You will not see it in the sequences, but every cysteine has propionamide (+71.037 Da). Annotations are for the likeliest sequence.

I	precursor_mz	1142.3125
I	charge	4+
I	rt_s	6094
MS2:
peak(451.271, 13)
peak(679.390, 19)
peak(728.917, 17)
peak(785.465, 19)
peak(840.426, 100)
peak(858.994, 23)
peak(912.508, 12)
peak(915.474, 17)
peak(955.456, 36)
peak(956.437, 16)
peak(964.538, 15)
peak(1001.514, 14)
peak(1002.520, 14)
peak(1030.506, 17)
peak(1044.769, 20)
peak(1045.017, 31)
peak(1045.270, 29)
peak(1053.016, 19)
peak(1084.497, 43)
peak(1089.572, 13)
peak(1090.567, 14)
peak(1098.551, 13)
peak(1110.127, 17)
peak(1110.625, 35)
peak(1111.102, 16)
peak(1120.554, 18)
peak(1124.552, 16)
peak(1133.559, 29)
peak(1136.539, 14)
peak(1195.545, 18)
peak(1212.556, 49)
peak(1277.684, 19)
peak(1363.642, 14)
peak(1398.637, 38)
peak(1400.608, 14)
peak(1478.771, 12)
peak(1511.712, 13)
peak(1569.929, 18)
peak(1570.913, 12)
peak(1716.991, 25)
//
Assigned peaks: [(451.271, "y3"), (679.390, "b12²⁺"), (728.917, "b13²⁺"), (785.465, "b14²⁺"), (840.426, "y6"), (858.994, "b15²⁺"), (955.456, "y7"), (1084.497, "y8"), (1195.545, "y9-NH3"), (1212.556, "y9"), (1398.637, "y10"), (1511.712, "y11"), (1569.929, "b14"), (1716.991, "b15")]
Best hit: NLKPHIQGIIQDVIFPLMCYTDADEELWQEDPYEYIR
Match confidence: 0.90
Modified residues: only the fixed ones; Formula: C208H309N49O63S2; Calculated monoisotopic mass: 4565.1923 Da; Precursor error: +6.3 ppm; Matched intensity: 48%; Bond coverage: 11 of 36; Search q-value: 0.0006; Source protein: Importin-7 (IPO7, O95373); Residues: 341-377; Residues the ladder does not order: N1-D12, P16-E26, P32-E34, Y35-R37

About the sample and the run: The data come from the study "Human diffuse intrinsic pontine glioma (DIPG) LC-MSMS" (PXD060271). Organism(s): Homo sapiens. Enzymatic digestion was performed using trypsin. The mass spectrometer used was Q Exactive HF, with HCD as the fragmentation method.